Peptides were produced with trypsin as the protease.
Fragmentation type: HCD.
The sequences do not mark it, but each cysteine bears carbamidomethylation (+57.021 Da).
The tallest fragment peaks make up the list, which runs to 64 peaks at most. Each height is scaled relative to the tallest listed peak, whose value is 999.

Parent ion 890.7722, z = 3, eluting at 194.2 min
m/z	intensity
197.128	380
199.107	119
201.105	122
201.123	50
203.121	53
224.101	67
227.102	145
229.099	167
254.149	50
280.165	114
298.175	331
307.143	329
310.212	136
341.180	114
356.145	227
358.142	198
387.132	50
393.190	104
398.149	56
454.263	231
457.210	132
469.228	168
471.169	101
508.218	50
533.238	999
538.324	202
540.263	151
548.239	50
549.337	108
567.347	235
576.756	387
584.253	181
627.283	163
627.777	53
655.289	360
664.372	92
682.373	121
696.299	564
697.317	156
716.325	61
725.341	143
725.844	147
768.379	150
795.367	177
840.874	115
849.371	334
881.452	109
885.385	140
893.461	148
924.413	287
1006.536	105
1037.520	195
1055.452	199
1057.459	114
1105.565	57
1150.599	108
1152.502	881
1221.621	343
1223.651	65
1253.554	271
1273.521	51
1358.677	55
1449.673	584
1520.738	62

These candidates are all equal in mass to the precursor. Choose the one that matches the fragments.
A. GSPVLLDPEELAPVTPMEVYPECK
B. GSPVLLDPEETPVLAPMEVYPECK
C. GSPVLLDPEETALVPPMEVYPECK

(A)

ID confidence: near certain
Peaks accounted for:
ion	m/z
internal PV	197.13
internal TP	199.11
internal PM-CO	201.11
internal VT	201.12
b3-H2O	224.10
internal PE	227.10
internal PM	229.10
internal PVT-H2O	280.17
internal PVT	298.18
y2	307.14
internal PVL	310.21
b4	341.18
internal PEE	356.15
internal PME	358.14
internal PEC	387.13
b5	454.26
internal PMEV	457.21
internal PEEL	469.23
internal DPEE	471.17
y4	533.24
internal PVLLD	538.32
internal PEELA	540.26
b6-H2O	549.34
b6	567.35
y9(2+)	576.76
y10(2+)	627.28
b7-H2O	664.37
b7	682.37
y5	696.30
y12-H2O(2+)	716.33
y12(2+)	725.34
y12(2+) iso1	725.84
y6	795.37
y7	924.41
b10	1037.52
y8	1055.45
b11	1150.60
y9	1152.50
b12	1221.62
y10	1253.55
y12	1449.67